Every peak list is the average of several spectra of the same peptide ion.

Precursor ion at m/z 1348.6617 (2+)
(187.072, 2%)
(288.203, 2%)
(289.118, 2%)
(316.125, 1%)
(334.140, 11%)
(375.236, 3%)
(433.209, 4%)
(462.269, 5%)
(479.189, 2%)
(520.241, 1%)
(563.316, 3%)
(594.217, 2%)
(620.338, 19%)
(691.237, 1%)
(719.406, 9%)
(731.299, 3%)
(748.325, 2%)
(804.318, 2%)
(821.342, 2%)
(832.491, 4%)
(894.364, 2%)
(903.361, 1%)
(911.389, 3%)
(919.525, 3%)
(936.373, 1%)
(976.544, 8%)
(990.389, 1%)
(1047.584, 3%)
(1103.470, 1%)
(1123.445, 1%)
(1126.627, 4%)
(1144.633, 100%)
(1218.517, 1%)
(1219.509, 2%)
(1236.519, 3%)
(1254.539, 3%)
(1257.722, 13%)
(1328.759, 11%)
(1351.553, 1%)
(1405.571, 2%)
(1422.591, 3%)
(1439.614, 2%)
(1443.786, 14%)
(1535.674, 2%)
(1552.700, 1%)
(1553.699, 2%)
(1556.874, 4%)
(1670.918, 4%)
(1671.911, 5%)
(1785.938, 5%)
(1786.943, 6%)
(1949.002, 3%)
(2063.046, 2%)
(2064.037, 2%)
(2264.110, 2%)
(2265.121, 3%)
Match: DAFVSNNYDNLDALPAGSIVGTSSLR
Confidence: 0.99
Also possible: -
PTMs: none; Matched intensity: 93%; Bond coverage: 23 of 25; Order taken from the database: D1-A2, L25-R26
Peak labels: 1144.633: y12 | 620.338: y6 | 1443.786: y15 | 1257.722: y13 | 334.140: b3 | 1328.759: y14 | 719.406: y7 | 976.544: y10 | 1786.943: y18 M+1 | 462.269: y4 | 1785.938: y18 | 1671.911: y17 M+1 | 1126.627: y12-H2O | 1556.874: y16 | 1670.918: y17 | 832.491: y8 | 433.209: b4 | 2265.121: y22 M+1 | 1236.519: b11-NH3 | 911.389: b8 | 375.236: y3 | 919.525: y9 | 563.316: y5 | 1949.002: y19 | 1047.584: y11 | 1422.591: b13-NH3 | 731.299: b7-NH3 | 288.203: y2 | 894.364: b8-NH3 | 748.325: b7 | 2064.037: y20 M+1 | 2264.110: y22 | 1535.674: b14-NH3 | 187.072: b2 | 1439.614: b13 | 1553.699: b14 M+1 | 2063.046: y20 | 479.189: int(SNNY) | 1552.700: b14 | 1351.553: b12-NH3 | 1123.445: b10-NH3 | 520.241: b5 | 316.125: b3-H2O

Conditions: The specimen is from Escherichia coli. Fragmentation type: HCD.